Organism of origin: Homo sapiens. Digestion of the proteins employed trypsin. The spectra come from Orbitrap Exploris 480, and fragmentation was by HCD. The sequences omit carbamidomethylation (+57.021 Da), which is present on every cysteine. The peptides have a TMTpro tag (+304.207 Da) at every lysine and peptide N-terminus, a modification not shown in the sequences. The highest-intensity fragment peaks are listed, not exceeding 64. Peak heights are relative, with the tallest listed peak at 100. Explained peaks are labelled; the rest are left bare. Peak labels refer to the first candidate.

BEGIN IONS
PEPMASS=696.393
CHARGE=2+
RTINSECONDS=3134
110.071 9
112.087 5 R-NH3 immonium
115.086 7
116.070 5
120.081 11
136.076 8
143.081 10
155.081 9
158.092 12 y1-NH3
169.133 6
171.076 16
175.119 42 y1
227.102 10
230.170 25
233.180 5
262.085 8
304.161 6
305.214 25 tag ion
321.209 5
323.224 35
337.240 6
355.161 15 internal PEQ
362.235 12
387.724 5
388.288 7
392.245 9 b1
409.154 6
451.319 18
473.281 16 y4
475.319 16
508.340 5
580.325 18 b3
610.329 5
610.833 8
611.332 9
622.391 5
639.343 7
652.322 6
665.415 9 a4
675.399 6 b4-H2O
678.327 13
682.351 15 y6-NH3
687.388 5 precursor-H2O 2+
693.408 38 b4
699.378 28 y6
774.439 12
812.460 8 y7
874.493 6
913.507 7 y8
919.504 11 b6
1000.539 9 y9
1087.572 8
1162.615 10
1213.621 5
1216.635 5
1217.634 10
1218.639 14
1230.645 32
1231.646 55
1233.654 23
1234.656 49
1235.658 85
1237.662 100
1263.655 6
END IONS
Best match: SSTIPEQLGR - high
Modifications: only the fixed ones | Intensity explained: 28% | Bonds covered: 6 of 9 | Order not shown by the fragments: P5-E6, Q7-G9